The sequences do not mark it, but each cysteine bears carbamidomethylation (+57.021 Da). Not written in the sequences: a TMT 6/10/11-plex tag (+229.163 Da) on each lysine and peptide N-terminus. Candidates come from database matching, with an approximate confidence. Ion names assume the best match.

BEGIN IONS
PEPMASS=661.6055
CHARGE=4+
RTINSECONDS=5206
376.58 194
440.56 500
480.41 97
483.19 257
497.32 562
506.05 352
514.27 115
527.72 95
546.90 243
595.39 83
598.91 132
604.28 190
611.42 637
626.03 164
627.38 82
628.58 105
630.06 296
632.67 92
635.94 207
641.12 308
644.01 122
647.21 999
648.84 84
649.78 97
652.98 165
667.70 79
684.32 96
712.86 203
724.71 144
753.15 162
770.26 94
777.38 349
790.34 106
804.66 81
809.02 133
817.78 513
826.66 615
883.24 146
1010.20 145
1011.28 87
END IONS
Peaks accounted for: 440.56: b6++; 480.41: b2; 506.05: y9++; 514.27: y4; 598.91: y11++; 627.38: y5; 667.70: b10++; 684.32: y6; 712.86: y13++; 724.71: b11++; 753.15: b12++; 777.38: y14++; 790.34: b20+++; 817.78: b13++; 826.66: y15++; 883.24: y16++
Candidate peptides:
1. IHVGDQIVEINGEPTQGITHTR, probability 99%
Calculated mass: 2642.3979 Da
Mass error: -1.9 ppm
Species: Homo sapiens
Precursor neutral mass: 2642.393 Da

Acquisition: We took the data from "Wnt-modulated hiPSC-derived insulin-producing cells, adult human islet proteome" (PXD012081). Sample from Homo sapiens. The sample: run type: fraction series; material: hiPSC-derived pancreatic endocrine cells and adult pancreatic islets (mixed in TMT pool); extract: basic pH reversed-phase peptide fraction. Enzyme: trypsin. The instrument was Orbitrap Fusion, and the fragmentation method was CID. Expect fragment mass errors of up to 0.5 m/z.